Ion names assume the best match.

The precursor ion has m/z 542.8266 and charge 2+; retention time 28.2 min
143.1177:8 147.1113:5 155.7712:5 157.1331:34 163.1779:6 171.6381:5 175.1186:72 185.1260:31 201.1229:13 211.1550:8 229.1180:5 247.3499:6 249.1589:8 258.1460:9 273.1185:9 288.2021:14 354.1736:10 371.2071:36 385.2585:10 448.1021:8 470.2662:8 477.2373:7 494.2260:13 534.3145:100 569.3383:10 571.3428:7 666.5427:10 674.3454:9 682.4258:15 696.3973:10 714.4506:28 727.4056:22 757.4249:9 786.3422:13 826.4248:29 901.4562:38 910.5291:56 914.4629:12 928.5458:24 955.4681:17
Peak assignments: precursor-NH3²⁺ at 534.3145, y1 at 175.1186, b8 at 910.5291, b3 at 371.2071, y6 at 714.4506, y8 at 928.5458, b6 at 682.4258, int LD-CO at 201.1229, b5 at 569.3383, b3-NH3 at 354.1736, y2-NH3 at 273.1185, b4 at 470.2662, int LD at 229.1180
Top candidate: RVDVVLLDR, near certain
Modified residues: none
Error: -1.3 ppm
Cleavages seen: 6 of 8
Measured neutral mass: 1083.639 Da
Order not shown by the fragments: V2-D3, L7-D8

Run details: Material from Arabidopsis thaliana was analysed. Sample details: strain: PSB-D; material: cell suspension culture. Proteins were digested with trypsin. Spectrometer: Q Exactive.